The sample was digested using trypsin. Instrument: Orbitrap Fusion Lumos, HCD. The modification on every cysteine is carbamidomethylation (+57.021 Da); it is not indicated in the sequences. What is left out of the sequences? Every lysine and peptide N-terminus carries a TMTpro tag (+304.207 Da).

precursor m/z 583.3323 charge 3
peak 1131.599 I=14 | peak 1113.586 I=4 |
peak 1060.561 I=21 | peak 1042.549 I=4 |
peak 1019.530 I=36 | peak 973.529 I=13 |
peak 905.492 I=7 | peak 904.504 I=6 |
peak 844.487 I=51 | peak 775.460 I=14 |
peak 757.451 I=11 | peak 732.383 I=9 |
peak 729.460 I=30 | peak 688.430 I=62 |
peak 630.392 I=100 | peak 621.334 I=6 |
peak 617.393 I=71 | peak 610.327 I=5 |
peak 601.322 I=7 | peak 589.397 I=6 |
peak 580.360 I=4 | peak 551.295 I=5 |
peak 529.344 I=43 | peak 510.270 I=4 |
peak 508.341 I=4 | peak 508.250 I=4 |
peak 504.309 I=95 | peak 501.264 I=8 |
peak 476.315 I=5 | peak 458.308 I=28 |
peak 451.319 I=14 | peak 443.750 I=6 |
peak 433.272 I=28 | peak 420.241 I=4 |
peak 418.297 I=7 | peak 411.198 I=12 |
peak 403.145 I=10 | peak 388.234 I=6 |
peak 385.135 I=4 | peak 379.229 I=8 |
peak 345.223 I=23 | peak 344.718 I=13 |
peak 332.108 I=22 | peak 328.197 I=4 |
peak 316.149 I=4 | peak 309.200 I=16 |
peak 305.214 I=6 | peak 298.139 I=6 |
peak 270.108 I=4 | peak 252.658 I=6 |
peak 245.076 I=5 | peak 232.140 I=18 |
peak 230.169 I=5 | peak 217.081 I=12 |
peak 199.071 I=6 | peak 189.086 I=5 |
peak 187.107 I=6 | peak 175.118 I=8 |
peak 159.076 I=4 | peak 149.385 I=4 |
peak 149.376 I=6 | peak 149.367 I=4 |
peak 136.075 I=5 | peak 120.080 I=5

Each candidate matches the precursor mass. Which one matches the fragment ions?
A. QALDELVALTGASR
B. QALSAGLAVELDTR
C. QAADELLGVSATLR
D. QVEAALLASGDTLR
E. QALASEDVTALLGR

QALASEDVTALLGR, labeled E. b and y ions that find a matching peak: 5 for A, 8 for B, 3 for C, 2 for D and 18 for E.

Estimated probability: 0.99
Ion assignments: AS internal (159.076), y1 (175.118), SE-28 internal (189.086), SE-18 internal (199.071), SE internal (217.081), y2 (232.140), ED internal (245.076), DVT-18 internal (298.139), whole tag (305.214), DVT internal (316.149), y3-17 (328.197), SED internal (332.108), y3 (345.223), ASED internal (403.145), b1 (433.272), y4 (458.308), a2 (476.315), b2 (504.309), y5 (529.344), a3 (589.397), b3 (617.393), y6 (630.392), b4 (688.430), y7 (729.460), b5-18 (757.451), b5 (775.460), y8 (844.487), b6 (904.504), y9 (973.529), b7 (1019.530), y10-18 (1042.549), y10 (1060.561), y11-18 (1113.586), y11 (1131.599)